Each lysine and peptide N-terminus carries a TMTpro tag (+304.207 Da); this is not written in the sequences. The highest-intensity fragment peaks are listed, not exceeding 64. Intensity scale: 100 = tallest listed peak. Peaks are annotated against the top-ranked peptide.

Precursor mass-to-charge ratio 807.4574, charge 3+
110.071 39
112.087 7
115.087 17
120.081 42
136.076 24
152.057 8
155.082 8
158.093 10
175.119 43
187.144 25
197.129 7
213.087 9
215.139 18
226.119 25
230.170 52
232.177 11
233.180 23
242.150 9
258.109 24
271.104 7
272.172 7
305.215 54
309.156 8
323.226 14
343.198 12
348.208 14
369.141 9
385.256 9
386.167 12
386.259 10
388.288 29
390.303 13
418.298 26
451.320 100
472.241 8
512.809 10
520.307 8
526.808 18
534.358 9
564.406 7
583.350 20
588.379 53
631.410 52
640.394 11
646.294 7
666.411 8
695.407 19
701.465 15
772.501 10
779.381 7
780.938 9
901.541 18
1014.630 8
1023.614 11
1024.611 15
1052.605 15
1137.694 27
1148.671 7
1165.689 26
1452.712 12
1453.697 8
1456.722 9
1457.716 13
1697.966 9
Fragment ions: y1 +K 451.320, y3 +PM(ox) 695.407, y3++ 348.208, b6 1052.605, b6++ 526.808, b7 +L 1165.689, b7++ 583.350, y2-CH4SO 534.358, y3-CH4SO 631.410, b7-NH3 1148.671, b11-H2O++ 780.938, a6 1024.611, a7 1137.694, imm. R-NH3 112.087, imm. F 120.081, imm. Y 136.076, tag ion 305.215
ID: YRDTVLLPQTSFPM(ox)K (0.90)
Calculated monoisotopic mass: 2419.3430 Da | Precursor mass error: +3.0 ppm | Explained intensity: 39% | Protein: Isoleucine--tRNA ligase, mitochondrial (IARS2, Q9NSE4) | Residues: 60-74 | Taxon: Homo sapiens | Precursor neutral mass: 2419.350 Da

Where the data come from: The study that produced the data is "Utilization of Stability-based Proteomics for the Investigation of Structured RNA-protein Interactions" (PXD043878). Sample organism: Homo sapiens. Sample details: strain: LNCaP; material: nuclear lysate. The enzyme used for digestion was trypsin. Instrument used: Orbitrap Exploris 480. Fragmentation used: HCD.